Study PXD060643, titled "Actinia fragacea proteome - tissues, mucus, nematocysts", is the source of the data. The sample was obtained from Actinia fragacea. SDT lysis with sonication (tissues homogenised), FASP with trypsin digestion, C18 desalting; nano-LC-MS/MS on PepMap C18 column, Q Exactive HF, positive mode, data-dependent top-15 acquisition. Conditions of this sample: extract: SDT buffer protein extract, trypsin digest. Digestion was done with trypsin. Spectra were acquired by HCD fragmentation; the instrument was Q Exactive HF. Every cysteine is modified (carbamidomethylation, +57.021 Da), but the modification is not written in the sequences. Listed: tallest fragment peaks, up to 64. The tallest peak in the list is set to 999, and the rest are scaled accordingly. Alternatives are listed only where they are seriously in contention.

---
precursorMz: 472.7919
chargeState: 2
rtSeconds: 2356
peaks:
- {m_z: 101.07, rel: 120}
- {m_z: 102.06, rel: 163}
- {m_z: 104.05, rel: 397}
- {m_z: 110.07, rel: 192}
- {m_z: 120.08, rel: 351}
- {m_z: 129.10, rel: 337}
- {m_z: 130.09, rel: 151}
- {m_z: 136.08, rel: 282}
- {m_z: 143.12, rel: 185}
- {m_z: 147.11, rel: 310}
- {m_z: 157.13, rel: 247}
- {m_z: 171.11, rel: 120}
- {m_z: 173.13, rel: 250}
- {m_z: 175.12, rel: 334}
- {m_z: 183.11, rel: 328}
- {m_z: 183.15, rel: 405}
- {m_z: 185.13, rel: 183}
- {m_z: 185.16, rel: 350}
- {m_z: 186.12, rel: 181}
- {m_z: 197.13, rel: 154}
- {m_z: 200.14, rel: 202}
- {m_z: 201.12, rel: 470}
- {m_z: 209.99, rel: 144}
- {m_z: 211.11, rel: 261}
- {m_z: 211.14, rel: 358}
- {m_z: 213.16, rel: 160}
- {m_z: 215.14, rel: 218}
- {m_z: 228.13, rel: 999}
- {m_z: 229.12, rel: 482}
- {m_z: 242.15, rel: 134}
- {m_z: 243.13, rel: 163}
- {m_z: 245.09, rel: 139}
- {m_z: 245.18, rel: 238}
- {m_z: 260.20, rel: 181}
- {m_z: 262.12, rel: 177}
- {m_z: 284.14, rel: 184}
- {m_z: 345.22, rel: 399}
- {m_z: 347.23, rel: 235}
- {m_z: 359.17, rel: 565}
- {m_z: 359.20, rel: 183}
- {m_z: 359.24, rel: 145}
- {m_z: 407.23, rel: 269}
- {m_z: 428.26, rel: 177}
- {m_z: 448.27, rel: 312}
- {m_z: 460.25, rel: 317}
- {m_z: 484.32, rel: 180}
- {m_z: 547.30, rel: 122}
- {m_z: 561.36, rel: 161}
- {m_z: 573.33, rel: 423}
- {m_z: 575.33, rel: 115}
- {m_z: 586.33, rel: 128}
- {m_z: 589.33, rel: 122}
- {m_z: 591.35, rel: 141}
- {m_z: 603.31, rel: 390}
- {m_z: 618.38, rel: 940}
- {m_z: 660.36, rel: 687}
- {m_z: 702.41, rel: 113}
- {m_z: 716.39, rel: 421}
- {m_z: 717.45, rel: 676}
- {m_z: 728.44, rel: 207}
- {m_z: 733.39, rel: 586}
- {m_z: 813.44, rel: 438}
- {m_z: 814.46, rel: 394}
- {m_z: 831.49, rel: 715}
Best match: INVGLTSLK 99%
Mods: none | Calculated monoisotopic mass: 943.5702 Da | Bonds covered: 8 of 8 | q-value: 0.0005 | Protein match: Acidic leucine-rich nuclear phosphoprotein 32 family member B-like (LOC116288169, A0A6P8HDY6) | Neutral mass: 943.569 Da | Specificity: one end was not made by the enzyme
Peak annotations: {"129.10": "y1-H2O", "130.09": "y1-NH3", "147.11": "y1", "200.14": "a2", "211.11": "b2-NH3", "228.13": "b2", "260.20": "y2", "347.23": "y3", "448.27": "y4", "561.36": "y5", "618.38": "y6", "717.45": "y7", "814.46": "y8-NH3", "831.49": "y8"}